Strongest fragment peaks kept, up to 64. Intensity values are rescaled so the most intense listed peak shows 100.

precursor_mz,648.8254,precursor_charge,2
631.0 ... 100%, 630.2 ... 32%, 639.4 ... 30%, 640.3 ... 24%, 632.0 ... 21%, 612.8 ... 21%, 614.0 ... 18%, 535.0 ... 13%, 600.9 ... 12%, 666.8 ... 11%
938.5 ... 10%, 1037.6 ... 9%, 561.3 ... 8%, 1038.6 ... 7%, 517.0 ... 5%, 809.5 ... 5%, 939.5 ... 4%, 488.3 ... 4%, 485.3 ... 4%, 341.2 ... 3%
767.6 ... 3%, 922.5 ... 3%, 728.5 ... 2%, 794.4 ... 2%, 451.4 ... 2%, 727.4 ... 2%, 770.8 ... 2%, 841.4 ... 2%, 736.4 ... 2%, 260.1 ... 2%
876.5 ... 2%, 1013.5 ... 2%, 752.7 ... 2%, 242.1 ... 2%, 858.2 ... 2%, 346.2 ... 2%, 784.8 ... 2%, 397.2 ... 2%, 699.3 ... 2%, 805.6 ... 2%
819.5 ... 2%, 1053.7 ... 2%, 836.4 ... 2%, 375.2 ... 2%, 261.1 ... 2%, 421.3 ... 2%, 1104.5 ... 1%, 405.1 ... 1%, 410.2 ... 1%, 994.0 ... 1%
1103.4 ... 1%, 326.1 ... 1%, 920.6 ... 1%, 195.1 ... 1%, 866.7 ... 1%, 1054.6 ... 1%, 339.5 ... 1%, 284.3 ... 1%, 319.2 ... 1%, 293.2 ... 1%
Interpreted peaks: 561.3: y5+; 809.5: y7+ +FT; 938.5: y8+ +E; 1037.6: y9+ +V; 488.3: b4+; 922.5: b8+; 341.2: b3-H2O+; 939.5: y8+ iso1; 1038.6: y9+ iso1
Rank 1: (cam)-TTVEFTGESLR [more likely than not]

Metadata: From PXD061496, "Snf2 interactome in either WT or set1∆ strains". The sample comes from Saccharomyces cerevisiae. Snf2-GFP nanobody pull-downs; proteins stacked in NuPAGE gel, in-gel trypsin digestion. Recorded for this sample: material: Snf2-GFP affinity purification; extract: GFP nanobody pull-down, in-gel trypsin digest. Digestion protease: trypsin. Measurements were performed with Orbitrap Fusion as the instrument. Fragments were measured at unit resolution, so match them within 0.5 m/z.